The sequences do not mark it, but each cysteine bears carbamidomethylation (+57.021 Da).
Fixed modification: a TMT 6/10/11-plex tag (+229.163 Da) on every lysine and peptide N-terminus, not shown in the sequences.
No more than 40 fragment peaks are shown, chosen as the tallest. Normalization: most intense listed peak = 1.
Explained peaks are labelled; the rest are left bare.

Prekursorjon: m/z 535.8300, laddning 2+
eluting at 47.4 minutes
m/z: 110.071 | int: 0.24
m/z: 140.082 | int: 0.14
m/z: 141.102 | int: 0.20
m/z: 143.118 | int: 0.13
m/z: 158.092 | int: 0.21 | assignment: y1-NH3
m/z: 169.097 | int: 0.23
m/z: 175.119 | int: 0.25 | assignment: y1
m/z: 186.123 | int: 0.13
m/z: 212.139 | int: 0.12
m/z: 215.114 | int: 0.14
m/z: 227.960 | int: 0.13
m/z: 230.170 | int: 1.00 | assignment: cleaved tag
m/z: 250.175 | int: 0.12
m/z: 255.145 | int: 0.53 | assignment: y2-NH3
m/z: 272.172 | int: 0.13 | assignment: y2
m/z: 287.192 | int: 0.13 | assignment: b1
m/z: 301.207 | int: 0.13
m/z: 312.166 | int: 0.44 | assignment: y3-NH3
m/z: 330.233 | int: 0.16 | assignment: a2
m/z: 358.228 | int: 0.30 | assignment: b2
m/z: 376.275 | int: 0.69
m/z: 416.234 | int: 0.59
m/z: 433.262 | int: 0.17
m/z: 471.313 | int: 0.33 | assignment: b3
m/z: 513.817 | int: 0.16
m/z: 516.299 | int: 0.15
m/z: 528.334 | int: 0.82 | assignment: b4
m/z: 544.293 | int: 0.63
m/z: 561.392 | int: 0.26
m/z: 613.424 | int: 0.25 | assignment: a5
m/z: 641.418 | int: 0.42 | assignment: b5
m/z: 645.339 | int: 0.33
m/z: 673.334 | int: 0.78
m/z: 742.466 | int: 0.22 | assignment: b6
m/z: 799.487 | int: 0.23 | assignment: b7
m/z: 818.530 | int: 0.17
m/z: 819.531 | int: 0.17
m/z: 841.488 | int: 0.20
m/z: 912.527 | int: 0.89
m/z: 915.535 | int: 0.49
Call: GAIGLTGPR
How sure: confident, 99%
Modifications: only the fixed ones
Precursor error: +0.7 ppm
Intensity explained: 42%
Bonds covered: 8 of 8
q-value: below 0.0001
Precursor neutral mass: 1069.645 Da

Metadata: The sample analysed here came from Drosophila melanogaster. Sample details: material: embryos; time: 18-24 h after egg laying; extract: anti-HA immunoprecipitation; mixed conditions: BRWD3-HA IP and Oregon-R control IP, 3 replicates each. Proteins were proteolysed with trypsin. Fragmentation was carried out by HCD, with Orbitrap Fusion as the instrument.